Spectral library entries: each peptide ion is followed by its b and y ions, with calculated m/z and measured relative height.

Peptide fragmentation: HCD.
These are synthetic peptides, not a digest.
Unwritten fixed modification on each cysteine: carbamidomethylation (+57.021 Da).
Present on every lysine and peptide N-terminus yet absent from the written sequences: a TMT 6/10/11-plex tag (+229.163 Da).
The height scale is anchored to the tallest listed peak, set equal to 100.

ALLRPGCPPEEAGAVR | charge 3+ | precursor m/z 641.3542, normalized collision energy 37
175.119 84 y_1
274.187 5 y_2
301.207 21 b_1
342.242 30 b_4²⁺
402.246 8 y_4
414.291 30 b_2
414.714 17 y_8²⁺
419.279 8 b_6²⁺
463.241 54 y_9²⁺
473.283 40 y_5
499.294 33 b_7²⁺
527.375 21 b_3
547.821 11 b_8²⁺
596.347 2 b_9²⁺
602.326 25 y_6
620.293 5 y_12²⁺
660.868 44 b_10²⁺
683.477 5 b_4
698.344 3 y_13²⁺
725.390 65 b_11²⁺
731.368 11 y_7
754.886 6 y_14²⁺
760.908 21 b_12²⁺
789.419 100 b_13²⁺
811.428 38 y_15²⁺
824.938 63 b_14²⁺
828.421 51 y_8
874.472 29 b_15²⁺
925.474 83 y_9
997.581 6 b_7
1085.504 6 y_10
1142.526 6 y_11
1239.579 43 y_12

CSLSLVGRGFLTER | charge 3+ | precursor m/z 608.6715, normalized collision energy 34
175.119 100 y_1
551.816 29 b_8²⁺
590.317 14 b_3
677.349 29 b_4
710.403 29 b_11²⁺
722.383 29 y_6
760.926 29 b_12²⁺
790.433 29 b_5
825.448 57 b_13²⁺

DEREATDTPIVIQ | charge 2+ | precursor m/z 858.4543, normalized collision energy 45
147.076 65 y_1
260.160 14 y_2
345.197 39 b_1
466.238 8 b_6²⁺
474.240 13 b_2
523.751 100 b_7²⁺
574.275 12 b_8²⁺
622.801 19 b_9²⁺
679.344 5 b_10²⁺
830.421 2 b_5
931.468 3 b_6
1046.495 32 b_7
1147.543 3 b_8
1357.680 2 b_10

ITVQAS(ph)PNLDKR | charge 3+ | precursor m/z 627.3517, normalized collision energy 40
175.119 40 y_1
266.692 100 y_2²⁺
324.206 4 y_3²⁺
343.254 29 b_1
380.748 3 y_4²⁺
444.302 28 b_2
486.295 43 y_6²⁺
532.377 24 y_2
543.370 25 b_3
647.404 3 y_3
671.429 24 b_4
742.466 5 b_5
971.584 3 y_6